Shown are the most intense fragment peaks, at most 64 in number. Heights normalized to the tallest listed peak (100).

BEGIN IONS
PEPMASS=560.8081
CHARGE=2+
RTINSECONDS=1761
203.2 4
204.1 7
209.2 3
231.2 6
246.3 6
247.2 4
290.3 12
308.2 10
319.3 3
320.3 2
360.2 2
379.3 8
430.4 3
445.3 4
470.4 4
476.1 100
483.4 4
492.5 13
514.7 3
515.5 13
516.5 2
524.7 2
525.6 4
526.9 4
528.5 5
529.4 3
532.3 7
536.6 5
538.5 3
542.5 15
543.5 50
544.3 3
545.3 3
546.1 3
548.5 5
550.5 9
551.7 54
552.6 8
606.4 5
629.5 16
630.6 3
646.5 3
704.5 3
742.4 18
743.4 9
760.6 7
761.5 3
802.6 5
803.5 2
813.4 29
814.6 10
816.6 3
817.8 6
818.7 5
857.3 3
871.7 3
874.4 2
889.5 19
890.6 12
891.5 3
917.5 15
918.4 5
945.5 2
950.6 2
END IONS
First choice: GIHAINPVN[+0.9840]GK [98%]
Modifications: deamidation on N9
Precursor mass error: -1.8 ppm
Backbone bonds with an ion: 7 of 10
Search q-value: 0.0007
Protein: Leucine--tRNA ligase (leuS, A0A1M6BID4)
Identified fragments: y9++ 476.1, precursor-H2O++ 551.7, y8 813.4, y7 742.4, y6 629.5, b9 917.5, b3-H2O 290.3, y8 isotope 814.6, b3 308.2, y7 isotope 743.4, b4 379.3, y2 204.1, b9 isotope 918.4, b6 606.4, b8 802.6, y3 319.3, y6 isotope 630.6, b8 isotope 803.5, y9 950.6

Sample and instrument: Protease for the digest: trypsin. MS/MS fragmentation: CID. Fragment masses are of low resolution, good to about 0.5 m/z.